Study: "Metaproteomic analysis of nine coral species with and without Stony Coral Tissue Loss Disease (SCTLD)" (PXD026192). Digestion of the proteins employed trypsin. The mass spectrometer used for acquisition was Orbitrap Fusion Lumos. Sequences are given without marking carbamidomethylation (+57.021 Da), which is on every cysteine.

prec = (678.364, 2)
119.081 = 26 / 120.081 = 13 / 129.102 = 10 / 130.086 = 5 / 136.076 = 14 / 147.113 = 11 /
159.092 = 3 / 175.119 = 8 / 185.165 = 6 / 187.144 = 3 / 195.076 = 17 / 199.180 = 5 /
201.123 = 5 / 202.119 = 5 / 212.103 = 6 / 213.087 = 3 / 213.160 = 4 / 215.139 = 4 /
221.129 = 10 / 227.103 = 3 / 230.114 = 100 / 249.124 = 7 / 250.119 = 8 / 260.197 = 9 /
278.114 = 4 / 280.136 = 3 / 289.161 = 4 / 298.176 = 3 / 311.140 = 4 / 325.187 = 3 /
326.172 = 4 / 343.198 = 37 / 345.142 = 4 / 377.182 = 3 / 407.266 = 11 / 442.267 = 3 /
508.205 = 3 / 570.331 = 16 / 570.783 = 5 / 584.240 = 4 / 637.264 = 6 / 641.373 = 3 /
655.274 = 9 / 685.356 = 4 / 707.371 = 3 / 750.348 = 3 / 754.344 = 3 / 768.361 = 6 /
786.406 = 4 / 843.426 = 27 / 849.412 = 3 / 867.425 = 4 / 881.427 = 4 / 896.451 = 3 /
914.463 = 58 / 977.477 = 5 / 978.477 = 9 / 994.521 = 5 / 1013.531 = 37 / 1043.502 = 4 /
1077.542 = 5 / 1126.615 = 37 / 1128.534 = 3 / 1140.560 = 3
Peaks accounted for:
147.113 y1 +K
260.197 y2 +L
407.266 y3 +F
914.463 y7
442.267 b4
570.331 b5 +Q
685.356 b6 +N[Deamidated]
786.406 b7 +T
129.102 y1-H2O
130.086 y1-NH3
896.451 y7-H2O
345.142 int(QN[Deamidated]T)
508.205 int(QN[Deamidated]TY)
120.081 imm(F)
136.076 imm(Y)
Interpretation: QLSLQN[Deamidated]TYFLK
Reliability: 0.95
Modifications: deamidation on N6; Molecular formula: C63H98N14O19; Matched intensity: 26%; Cleavages seen: 7 of 10; Measured neutral mass: 1354.713 Da; Stretches of unproven order: Q1-L4